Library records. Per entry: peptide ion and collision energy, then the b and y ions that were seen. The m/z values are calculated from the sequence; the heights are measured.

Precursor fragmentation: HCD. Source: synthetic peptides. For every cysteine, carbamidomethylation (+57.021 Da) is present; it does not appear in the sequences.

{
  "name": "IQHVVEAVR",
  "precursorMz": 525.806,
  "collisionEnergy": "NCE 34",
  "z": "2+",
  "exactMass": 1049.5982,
  "peakList": [[175.119, 1000, "y1"], [809.463, 586, "y7"], [573.336, 471, "y5"], [242.150, 400, "b2"], [405.235, 387, "y7++"], [672.404, 371, "y6"], [379.209, 179, "b3"], [474.267, 111, "y4"], [345.224, 95, "y3"]]
}

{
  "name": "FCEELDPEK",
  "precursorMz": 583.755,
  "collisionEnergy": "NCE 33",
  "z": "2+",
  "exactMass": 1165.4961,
  "peakList": [[373.208, 1000, "y3"], [859.404, 450, "y7"], [147.113, 298, "y1"], [1019.435, 239, "y8"], [730.362, 225, "y6"], [308.106, 170, "b2"], [488.235, 152, "y4"], [601.319, 144, "y5"], [510.221, 122, "y8++"], [276.155, 81, "y2"]]
}

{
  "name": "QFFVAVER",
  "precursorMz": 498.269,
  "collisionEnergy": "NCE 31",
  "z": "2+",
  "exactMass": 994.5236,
  "peakList": [[474.267, 1000, "y4"], [720.404, 948, "y6"], [573.336, 664, "y5"], [175.119, 465, "y1"], [403.230, 234, "y3"], [276.134, 169, "b2"], [304.162, 138, "y2"], [867.472, 108, "y7"], [423.203, 105, "b3"], [287.171, 34, "y5++"], [593.308, 11, "b5"], [360.706, 10, "y6++"], [522.271, 4, "b4"]]
}

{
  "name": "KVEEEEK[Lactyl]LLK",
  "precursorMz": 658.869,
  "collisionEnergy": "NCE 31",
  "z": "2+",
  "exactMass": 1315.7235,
  "peakList": [[147.113, 1000, "y1"], [1089.567, 671, "y8"], [1188.636, 510, "y9"], [960.525, 386, "y7"], [1057.541, 373, "b8"], [228.171, 287, "b2"], [260.197, 186, "y2"], [831.482, 182, "y6"], [472.732, 137, "b7++"], [944.457, 125, "b7"], [373.281, 99, "y3"], [744.341, 94, "b6"], [357.213, 82, "b3"], [702.440, 78, "y5"], [529.274, 42, "b8++"], [1170.625, 39, "b9"], [486.256, 10, "b4"]]
}